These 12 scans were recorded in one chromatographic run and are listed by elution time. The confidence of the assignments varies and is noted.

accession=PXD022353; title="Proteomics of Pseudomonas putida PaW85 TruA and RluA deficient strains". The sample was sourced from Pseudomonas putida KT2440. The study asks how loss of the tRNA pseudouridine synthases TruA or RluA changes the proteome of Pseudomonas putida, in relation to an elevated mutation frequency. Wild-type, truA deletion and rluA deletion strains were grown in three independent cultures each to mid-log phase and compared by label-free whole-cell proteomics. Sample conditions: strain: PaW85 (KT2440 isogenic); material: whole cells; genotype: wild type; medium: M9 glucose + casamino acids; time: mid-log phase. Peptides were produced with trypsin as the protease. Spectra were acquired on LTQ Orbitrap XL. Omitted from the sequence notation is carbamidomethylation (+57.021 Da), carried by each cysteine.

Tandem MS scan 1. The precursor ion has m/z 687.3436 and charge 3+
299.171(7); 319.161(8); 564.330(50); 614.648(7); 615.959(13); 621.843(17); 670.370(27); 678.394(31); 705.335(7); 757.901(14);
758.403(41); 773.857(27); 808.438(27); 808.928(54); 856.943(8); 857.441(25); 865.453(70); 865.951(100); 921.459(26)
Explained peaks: 319.161 y3 +GDK; 564.330 y10^2; 621.843 y11^2 +N[Deamidated]; 678.394 y12^2 +I; 758.403 y13^2 +C; 808.928 y14^2 +T; 865.951 y15^2 +N; 856.943 y15-18^2; 857.441 y15-17^2; 921.459 y16-17^2; 705.335 b12-18^2
Proposed sequence: SNQNTCIN[Deamidated]QRPLVSKGDK 85%; alternatively other 15%
Precursor mass error: -1.3 ppm

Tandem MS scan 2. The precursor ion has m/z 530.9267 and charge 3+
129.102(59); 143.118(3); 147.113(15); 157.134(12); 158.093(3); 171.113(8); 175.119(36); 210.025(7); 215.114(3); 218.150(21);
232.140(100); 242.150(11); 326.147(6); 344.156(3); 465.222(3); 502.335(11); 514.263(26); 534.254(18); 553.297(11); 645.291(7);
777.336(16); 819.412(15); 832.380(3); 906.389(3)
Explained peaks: 147.113 y1 +K; 218.150 y2 +A; 534.254 y5 +NSD; 777.336 y7 +DQ; 906.389 y8 +E; 129.102 y1-18; 645.291 y6-17; 553.297 b5-18
Proposed sequence: EKLEALEDQNSDAK at M+1 90%

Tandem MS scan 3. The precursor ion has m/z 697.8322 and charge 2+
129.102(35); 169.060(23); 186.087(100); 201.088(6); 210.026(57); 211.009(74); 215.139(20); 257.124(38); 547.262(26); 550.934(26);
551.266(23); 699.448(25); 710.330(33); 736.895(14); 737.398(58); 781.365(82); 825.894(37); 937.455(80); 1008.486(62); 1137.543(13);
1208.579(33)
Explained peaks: 547.262 y5; 710.330 y6 +Y; 781.365 y7 +A; 937.455 y9 +GV; 1008.486 y10 +A; 1137.543 y11 +E; 1208.579 y12 +A; 186.087 b2 +GQ; 257.124 b3 +A; 169.060 b2-17; 201.088 AE internal
Proposed sequence: GQAEAGVAYGMSPR at M+1 99%

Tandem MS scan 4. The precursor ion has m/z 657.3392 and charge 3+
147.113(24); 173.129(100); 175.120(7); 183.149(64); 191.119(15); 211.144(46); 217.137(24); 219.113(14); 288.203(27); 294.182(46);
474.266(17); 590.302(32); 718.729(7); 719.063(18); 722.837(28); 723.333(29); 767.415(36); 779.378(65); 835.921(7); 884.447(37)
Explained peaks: 175.120 y1 +R; 474.266 y4 +TPT; 722.837 y12^2; 779.378 y13^2 +L; 835.921 y14^2 +L; 884.447 y15^2 +P; 173.129 a2; 183.149 IP-28 internal; 211.144 IP internal; 723.333 y12^2 M+1
Proposed sequence: SIPLLFFSHHEADTPTR at M+2 90%

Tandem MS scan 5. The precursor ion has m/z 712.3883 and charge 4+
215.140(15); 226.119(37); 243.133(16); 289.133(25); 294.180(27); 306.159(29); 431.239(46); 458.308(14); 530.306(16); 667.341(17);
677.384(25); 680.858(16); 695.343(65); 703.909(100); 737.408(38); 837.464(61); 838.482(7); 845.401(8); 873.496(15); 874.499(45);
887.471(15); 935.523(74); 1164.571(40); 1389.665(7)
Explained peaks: 294.180 y2 +FK; 680.858 y11^2; 737.408 y12^2 +I; 837.464 y14^2 +TV; 935.523 y16^2 +PV; 874.499 y7-18; 845.401 b8-18
Proposed sequence: IFTEEGVSIPVTVIEIEPNRVTQFK at M+1 60%; alternatively other 40%

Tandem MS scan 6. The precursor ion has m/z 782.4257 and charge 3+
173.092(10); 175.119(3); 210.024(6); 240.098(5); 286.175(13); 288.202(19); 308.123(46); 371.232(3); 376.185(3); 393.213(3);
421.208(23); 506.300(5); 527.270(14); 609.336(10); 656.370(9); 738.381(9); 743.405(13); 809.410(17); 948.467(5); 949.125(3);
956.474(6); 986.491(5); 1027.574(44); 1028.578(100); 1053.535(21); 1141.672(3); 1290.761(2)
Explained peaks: 175.119 y1 +R; 609.336 y5; 738.381 y6 +E; 809.410 y7 +A; 956.474 y8 +F; 1053.535 y9 +P; 527.270 y9^2; 173.092 b2 +TA; 286.175 b3 +L
Proposed sequence: TALILVGHVLGDTPFAESALYR at M+2 90%

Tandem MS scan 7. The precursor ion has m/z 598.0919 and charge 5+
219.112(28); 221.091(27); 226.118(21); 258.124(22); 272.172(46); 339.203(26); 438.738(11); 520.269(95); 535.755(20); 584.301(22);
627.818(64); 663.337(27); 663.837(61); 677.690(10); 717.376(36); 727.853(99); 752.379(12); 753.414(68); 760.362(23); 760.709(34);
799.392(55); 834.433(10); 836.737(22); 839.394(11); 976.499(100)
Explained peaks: 438.738 y7^2; 520.269 y8^2 +Y; 584.301 y9^2 +Q; 627.818 y10^2 +S; 663.337 y11^2 +A; 727.853 y12^2 +E; 760.362 y20^3; 221.091 b2 +GY; 663.837 y11^2 M+1
Proposed sequence: GYAWLDTGTHDSLLEASQYIATMERR at M+2 90%

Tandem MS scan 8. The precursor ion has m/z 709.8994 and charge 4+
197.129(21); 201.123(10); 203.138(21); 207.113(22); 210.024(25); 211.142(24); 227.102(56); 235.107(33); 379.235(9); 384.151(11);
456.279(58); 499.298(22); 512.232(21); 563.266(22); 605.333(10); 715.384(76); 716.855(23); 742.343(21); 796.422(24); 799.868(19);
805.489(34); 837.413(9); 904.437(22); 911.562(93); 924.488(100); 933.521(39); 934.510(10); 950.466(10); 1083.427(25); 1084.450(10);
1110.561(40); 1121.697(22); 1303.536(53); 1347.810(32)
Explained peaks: 911.562 y9; 456.279 y9^2; 1121.697 y11 +PL; 1347.810 y13 +PE; 499.298 b5; 796.422 b8 +PAE; 924.488 b9 +Q; 1110.561 b10 +W; 379.235 PAPL internal; 605.333 PAPLPE internal
Proposed sequence: RAASLPAEQWPAPLPEPLPIEAAGLLK at M+1 60%; alternatively RAASLPAEQWPAPLPEPLPIEAAGILK at M+1 25%

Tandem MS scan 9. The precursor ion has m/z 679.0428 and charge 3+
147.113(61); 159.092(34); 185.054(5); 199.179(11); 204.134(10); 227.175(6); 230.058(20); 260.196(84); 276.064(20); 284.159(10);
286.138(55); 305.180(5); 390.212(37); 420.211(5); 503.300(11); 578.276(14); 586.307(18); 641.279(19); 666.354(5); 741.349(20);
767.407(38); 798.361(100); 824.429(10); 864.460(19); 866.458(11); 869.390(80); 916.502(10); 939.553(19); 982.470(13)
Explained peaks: 147.113 y1 +K; 305.180 y3 +AS; 420.211 y4 +D; 578.276 y6 +SA; 741.349 y7 +Y; 798.361 y8 +G; 869.390 y9 +A; 982.470 y10 +L; 916.502 y19^2; 939.553 b10; 666.354 y14-17^2; 284.159 b3-18; 199.179 IL-28 internal; 227.175 IL internal
Proposed sequence: TTVGILTPVGLLAGYSADASK at M+1 99%

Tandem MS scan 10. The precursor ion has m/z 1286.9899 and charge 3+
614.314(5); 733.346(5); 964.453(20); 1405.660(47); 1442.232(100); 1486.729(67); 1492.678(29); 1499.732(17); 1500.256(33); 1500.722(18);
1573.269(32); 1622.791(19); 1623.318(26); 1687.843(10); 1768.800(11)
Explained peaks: 1486.729 y14; 1442.232 y28^2; 1499.732 y29^2 +D; 1573.269 y30^2 +F; 1622.791 y31^2 +V; 614.314 b6
Proposed sequence: SVINAEVFDPQGAVDAGFLDKVVPAEQLQEAAMTAAR at M+1 60%; alternatively other 40%

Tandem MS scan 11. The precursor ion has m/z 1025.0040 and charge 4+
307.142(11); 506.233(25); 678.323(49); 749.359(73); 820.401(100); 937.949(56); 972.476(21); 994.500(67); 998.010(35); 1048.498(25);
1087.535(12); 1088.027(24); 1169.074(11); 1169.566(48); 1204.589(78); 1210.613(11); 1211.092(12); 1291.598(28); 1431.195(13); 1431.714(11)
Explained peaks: 307.142 y2 +CK; 506.233 y4 +AQ; 678.323 y6 +TA; 749.359 y7 +A; 820.401 y8 +A; 1048.498 y10 +DL; 1291.598 y12 +GW; 937.949 b18^2; 994.500 b19^2 +I; 1087.535 b20^2 +W; 1169.074 b21^2 +Y; 1204.589 b22^2 +A; 1088.027 b20^2 M+1; 1169.566 b21^2 M+1
Proposed sequence: LGAHRDGLPESVNDADQVIWYAPANLGWDLAATAAQCK at M+3 75%; alternatively LGAHRDGLPESVNDADQVIWYAPAN[Deamidated]LGWDLAATAAQCK at M+2 10%

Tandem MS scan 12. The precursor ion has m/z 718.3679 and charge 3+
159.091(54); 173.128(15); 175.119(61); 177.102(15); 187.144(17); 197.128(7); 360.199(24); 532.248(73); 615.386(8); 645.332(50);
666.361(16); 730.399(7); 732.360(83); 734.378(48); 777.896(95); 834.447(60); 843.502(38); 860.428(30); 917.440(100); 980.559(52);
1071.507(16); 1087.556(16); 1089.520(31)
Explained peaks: 175.119 y1 +R; 360.199 y3 +NA; 532.248 y5 +GD; 645.332 y6 +L; 732.360 y7 +S; 860.428 y8 +Q; 917.440 y9 +G; 1087.556 y11 +GI; 159.091 W immonium
Proposed sequence: QLGDGLFFWGIGQSLGDNAR at M+2 90%